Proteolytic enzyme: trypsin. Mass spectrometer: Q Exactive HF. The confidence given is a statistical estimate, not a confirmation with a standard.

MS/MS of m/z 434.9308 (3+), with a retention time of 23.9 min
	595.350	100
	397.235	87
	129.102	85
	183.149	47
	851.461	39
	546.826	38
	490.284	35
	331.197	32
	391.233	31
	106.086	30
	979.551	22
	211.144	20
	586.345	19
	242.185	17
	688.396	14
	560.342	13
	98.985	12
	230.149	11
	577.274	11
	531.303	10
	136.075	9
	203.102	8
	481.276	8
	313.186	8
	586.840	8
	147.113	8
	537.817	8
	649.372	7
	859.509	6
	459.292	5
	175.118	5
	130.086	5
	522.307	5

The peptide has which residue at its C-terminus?
Lysine, K.

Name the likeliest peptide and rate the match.
IPLKYQTKPSK 0.99

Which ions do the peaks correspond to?
129.102: y1-H2O
130.086: y1-NH3
136.075: imm Y
147.113: y1
183.149: a2
211.144: b2
230.149: y4(2+)
242.185: internal LK
313.186: y3-H2O
331.197: y3
397.235: y10(3+)
459.292: y4
481.276: y8-H2O(2+)
490.284: y8(2+)
537.817: y9-H2O(2+)
546.826: y9(2+)
560.342: y5
586.345: y10-H2O(2+)
586.840: y10-NH3(2+)
595.350: y10(2+)
688.396: y6
851.461: y7
979.551: y8